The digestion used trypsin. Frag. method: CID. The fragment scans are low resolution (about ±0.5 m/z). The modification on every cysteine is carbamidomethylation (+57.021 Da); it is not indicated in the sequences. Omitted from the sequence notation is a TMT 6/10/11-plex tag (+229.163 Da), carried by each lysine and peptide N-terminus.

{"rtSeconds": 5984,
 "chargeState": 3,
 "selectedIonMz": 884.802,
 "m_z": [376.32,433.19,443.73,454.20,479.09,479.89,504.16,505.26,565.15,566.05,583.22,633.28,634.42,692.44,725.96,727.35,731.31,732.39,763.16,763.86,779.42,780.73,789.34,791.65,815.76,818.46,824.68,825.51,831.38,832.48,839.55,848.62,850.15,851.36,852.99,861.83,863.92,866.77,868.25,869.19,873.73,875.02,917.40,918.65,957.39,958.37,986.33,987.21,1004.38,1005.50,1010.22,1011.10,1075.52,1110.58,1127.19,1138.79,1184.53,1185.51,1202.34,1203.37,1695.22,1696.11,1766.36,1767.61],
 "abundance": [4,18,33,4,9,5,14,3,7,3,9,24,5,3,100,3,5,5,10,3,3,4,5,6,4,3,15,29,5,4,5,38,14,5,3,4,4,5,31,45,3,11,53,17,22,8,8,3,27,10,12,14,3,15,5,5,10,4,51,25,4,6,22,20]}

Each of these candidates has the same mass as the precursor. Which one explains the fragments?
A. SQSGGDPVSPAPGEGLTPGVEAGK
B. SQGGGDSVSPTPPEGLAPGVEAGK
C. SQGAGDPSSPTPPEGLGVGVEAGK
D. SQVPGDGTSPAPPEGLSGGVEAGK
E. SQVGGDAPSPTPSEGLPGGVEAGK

B, peptide SQGGGDSVSPTPPEGLAPGVEAGK. Matching the b and y ions to the spectrum gives 12 for A, 19 for B, 6 for C, 6 for D and 6 for E.

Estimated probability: 99%
What each peak is: 725.96 y13^2; 917.40 b8; 1202.34 b11; 848.62 b16^2; 443.73 y7^2; 868.25 y16^2; 1004.38 b9; 1203.37 b11+i; 633.28 y4; 957.39 y8; 433.19 y2; 824.68 y15^2; 1110.58 b22^2 or y10-NH3; 504.16 y3; 1010.22 b20^2 or y19-H2O^2; 875.02 b17-H2O^2; 1184.53 b11-H2O; 1005.50 b9+i; 763.16 b14^2; 479.09 y8^2; 958.37 y8+i; 986.33 b9-H2O; 839.55 b16-H2O^2; 731.31 b6; 634.42 y4+i; 789.34 y6; 376.32 y1; 987.21 b9-H2O+i; 505.26 y3+i